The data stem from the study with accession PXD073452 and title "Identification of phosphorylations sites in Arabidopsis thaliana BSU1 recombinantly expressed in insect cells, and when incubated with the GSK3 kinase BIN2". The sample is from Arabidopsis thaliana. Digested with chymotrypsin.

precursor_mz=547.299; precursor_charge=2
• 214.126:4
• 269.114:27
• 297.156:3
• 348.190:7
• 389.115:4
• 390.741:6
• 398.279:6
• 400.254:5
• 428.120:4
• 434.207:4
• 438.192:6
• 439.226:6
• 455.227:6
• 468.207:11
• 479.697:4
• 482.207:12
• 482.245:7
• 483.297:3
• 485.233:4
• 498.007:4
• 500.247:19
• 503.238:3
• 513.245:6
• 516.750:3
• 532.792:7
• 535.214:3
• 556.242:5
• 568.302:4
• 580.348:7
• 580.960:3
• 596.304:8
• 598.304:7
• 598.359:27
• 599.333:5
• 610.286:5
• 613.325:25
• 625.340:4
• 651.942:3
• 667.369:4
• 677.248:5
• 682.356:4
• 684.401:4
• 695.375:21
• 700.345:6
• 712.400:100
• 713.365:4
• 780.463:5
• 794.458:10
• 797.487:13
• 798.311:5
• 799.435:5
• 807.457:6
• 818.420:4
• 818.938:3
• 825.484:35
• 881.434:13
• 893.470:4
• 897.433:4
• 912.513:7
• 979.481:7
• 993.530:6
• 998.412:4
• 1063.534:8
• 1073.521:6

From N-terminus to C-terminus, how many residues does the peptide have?
10 residues long.

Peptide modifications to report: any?
No, nothing to report.

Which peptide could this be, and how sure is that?
LVKGEANISY [99%]

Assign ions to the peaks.
- 269.114: y2
- 881.434: y8
- 398.279: b4
- 598.359: b6
- 712.400: b7
- 825.484: b8
- 912.513: b9
- 482.245: y9-17(2+)
- 580.348: b6-18
- 695.375: b7-17
- 348.190: b7-17(2+)
- 807.457: b8-18
- 684.401: a7
- 797.487: a8

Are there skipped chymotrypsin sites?
Yes: after L1 (1 in all).

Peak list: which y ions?
y2 and y8.

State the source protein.
Shaggy-related protein kinase zeta (ASK6, Q39010), residues 223 to 232; number of other genes with the same peptide: 5.

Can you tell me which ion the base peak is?
It is b7 at m/z 712.400: the first 7 residues (LVKGEAN), charge 1+.